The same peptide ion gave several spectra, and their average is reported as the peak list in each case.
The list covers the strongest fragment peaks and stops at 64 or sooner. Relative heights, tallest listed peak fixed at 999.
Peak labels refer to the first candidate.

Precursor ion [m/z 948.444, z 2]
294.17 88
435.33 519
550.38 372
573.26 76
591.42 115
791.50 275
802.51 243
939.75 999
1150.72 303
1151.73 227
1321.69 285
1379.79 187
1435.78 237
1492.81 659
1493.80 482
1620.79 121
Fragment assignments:
y3 +IFR: 435.33
y4 +D: 550.38
y6 +IQ: 791.50
y10: 1150.72
y13 +GGG: 1321.69
y15 +GG: 1435.78
y16 +G: 1492.81
y17 +Q: 1620.79
p-H2O++: 939.75
y10 M+1: 1151.73
y16 M+1: 1493.80
Best candidate: QFQGGGGGGGGMNIQDIFR, probable, 90%
Theoretical neutral mass: 1894.8744 Da
Explained intensity: 86%
Bonds covered: 8 of 18

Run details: Organism: Zea mays. Precursors were fragmented using HCD. Expect fragment mass errors of up to 0.5 m/z.